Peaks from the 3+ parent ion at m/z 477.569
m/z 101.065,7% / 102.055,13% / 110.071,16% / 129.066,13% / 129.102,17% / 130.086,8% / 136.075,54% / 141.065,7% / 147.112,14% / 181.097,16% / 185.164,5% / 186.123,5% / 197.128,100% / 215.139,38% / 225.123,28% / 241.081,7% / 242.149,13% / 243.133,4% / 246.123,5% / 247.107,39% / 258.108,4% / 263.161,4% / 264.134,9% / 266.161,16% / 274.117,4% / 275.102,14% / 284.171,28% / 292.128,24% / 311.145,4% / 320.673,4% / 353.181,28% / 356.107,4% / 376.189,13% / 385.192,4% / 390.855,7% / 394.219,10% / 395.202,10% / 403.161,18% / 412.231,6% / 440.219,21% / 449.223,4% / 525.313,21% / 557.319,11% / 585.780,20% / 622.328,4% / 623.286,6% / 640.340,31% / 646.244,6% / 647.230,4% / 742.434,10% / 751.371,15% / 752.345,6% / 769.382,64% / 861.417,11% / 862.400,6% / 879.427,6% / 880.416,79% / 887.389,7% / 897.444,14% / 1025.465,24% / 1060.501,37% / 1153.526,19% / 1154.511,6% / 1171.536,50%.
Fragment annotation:
102.055 → a1
110.071 → immonium H
129.102 → y1-H2O
130.086 → y1-NH3
136.075 → immonium Y
147.112 → y1
215.139 → a2
225.123 → b2-H2O
242.149 → int. LQ
243.133 → b2
258.108 → int. QE
263.161 → y4++
264.134 → int. QY-CO
266.161 → y2-H2O
284.171 → y2
292.128 → int. QY
320.673 → y5++
353.181 → b3-H2O
376.189 → y6-H2O++
385.192 → y6++
394.219 → y3-H2O
395.202 → y3-NH3
412.231 → y3
440.219 → y7-H2O++
449.223 → y7++
525.313 → y4
585.780 → y9-H2O++
622.328 → y5-H2O
640.340 → y5
751.371 → y6-H2O
769.382 → y6
879.427 → y7-H2O
880.416 → y7-NH3
897.444 → y7
1060.501 → y8
1171.536 → y9-NH3
Leading candidate: ELQYQEDLQHK
Conf.: 0.99
Modifications: none
Monoisotopic mass: 1429.6838 Da
Backbone bonds with an ion: 9 of 10
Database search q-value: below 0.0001
Species: Sordaria macrospora
Measured neutral mass: 1429.685 Da

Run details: The biological source of the sample is Sordaria macrospora. Sample details: strain: R19027 (wild type); genotype: wild type; genome: PRJNA391581; material: mycelium; time: 7 days; medium: BMM liquid medium; method: trypsin digestion, pH 8. The digesting enzyme was trypsin.